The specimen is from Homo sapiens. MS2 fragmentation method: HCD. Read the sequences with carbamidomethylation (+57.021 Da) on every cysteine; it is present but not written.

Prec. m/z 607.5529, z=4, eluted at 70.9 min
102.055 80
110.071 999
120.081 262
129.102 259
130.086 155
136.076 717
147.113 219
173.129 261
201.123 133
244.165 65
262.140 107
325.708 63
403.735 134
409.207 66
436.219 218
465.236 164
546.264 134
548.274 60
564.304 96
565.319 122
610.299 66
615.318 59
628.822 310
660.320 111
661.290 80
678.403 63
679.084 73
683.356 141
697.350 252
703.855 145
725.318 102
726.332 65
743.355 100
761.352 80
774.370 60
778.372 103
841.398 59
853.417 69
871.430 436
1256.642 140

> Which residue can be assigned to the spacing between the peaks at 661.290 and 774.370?
Observed 113.080, residue mass 113.084, matched to leucine or isoleucine (L/I).

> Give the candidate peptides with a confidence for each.
1. SLARHLQTYGEHYPLDHFDK - almost certain

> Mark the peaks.
147.113 = y1+, 262.140 = y2+, 409.207 = y3+, 546.264 = y4+, 661.290 = y5+, 774.370 = y6+, 871.430 = y7+, 436.219 = y7++, 201.123 = b2+, 565.319 = b5+, 678.403 = b6+, 403.735 = b7++, 564.304 = b10++, 1256.642 = b11+, 628.822 = b11++, 697.350 = b12++, 465.236 = b12+++, 129.102 = y1-H2O+, 130.086 = y1-NH3+, 853.417 = y7-H2O+, 173.129 = a2+, 244.165 = a3+, 610.299 = int PLDHF, 102.055 = imm. E, 110.071 = imm. H, 120.081 = imm. F, 136.076 = imm. Y

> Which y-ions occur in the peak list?
y1, y2, y3, y4, y5, y6 and y7.